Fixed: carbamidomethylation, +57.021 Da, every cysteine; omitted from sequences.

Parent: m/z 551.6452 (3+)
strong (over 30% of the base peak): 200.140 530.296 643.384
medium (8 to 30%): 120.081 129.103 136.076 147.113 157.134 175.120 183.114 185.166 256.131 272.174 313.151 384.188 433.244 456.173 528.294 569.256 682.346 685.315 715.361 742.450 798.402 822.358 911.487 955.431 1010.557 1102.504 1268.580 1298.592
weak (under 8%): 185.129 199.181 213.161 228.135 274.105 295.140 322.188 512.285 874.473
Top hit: TKPDAGDLLVLPSQAK, 90%
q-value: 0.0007
From protein: CBM21 domain-containing protein (SMACR_04543, A0A8S8ZJ29)
Position in protein: 175-190
Peaks accounted for:
y(1) +K: 147.113
y(4) +SQA: 433.244
y(5) +P: 530.296
y(6) +L: 643.384
y(7) +V: 742.450
b(7): 685.315
b(8) +L: 798.402
b(9) +L: 911.487
b(10) +V: 1010.557
y(1)-H2O: 129.103
y(2)-H2O: 200.140
y(5)-H2O: 512.285
int. LV-CO: 185.166
int. LV: 213.161
int. PSQ-H2O: 295.140
int. PSQ: 313.151
int. PSQA: 384.188
int. PDAGD: 456.173
int. PDAGDL: 569.256

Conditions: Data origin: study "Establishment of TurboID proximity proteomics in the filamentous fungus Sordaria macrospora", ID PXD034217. Taxonomy: Sordaria macrospora. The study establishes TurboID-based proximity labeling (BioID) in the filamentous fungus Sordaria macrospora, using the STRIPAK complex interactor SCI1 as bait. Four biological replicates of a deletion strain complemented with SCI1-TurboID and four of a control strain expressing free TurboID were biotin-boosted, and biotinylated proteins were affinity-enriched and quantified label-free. Sample conditions: material: mycelium; medium: Sordaria Westergaard's medium with 50 nM biotin and 40 mg/L arginine; time: 4 days growth; treatment: biotin boost 10 µM, 30 min; extract: biotin affinity purification (Strep-Tactin). Protein digestion was performed with trypsin. Mass spectrometer: Q Exactive HF. The software merged each recognised isotope cluster into one peak at charge 1.